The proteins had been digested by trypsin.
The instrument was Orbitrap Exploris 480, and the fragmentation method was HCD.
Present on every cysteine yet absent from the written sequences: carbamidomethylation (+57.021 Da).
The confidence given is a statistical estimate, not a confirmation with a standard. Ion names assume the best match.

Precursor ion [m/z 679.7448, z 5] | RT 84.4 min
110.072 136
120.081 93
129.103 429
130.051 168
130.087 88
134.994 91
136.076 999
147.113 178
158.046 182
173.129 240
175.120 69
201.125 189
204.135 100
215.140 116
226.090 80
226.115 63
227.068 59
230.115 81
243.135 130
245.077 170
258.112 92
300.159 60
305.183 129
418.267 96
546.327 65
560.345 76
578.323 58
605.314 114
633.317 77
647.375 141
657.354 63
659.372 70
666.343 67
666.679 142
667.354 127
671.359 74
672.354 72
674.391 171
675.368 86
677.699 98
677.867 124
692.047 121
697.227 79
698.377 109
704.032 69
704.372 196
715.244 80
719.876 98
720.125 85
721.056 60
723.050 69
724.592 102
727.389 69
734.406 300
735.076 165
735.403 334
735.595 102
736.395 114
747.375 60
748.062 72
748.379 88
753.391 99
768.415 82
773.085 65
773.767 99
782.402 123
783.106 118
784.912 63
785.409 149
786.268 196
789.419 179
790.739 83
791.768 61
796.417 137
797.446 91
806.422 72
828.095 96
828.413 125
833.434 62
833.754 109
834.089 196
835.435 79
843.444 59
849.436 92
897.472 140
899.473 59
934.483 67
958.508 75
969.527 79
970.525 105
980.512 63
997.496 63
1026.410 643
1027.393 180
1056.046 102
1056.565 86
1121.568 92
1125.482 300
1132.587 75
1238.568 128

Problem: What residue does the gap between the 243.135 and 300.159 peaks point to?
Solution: The spacing of 57.024 matches glycine (G), whose residue mass is 57.021.

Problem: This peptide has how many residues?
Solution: 29 amino acid residues.

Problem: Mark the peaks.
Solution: 147.113 y1 +K; 204.135 y2 +G; 305.183 y3 +T; 418.267 y4 +L; 546.327 y5 +Q; 647.375 y6 +T; 734.406 y7 +S; 897.472 y8 +Y; 243.135 b2 +IE; 300.159 b3 +G; 785.409 b7; 969.527 b9 +LA; 1132.587 b10 +Y; 934.483 b16²⁺; 666.343 b17³⁺ +E; 704.032 b18³⁺ +L; 129.103 y1-H2O; 130.087 y1-NH3; 201.125 y4-NH3²⁺; 671.359 b12-H2O²⁺; 735.403 b13-H2O²⁺; 215.140 a2; 110.072 immonium H; 136.076 immonium Y; 666.679 b17³⁺+i

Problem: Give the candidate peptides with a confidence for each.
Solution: IEGLKEDLAYLNKNHEELMQEYSTQLTGK [almost certain, 99%]

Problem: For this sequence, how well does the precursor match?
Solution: Against the calculated m/z of 679.7425, the error is +3.3 ppm.

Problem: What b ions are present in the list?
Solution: b2, b3, b7, b9, b10, b16, b17 and b18.

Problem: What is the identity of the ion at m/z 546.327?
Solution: The peak at m/z 546.327 belongs to y5, i.e. the last 5 residues (QLTGK), charge 1+.

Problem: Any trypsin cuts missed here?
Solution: The enzyme failed to cut after K5 and K13, giving a count of 2.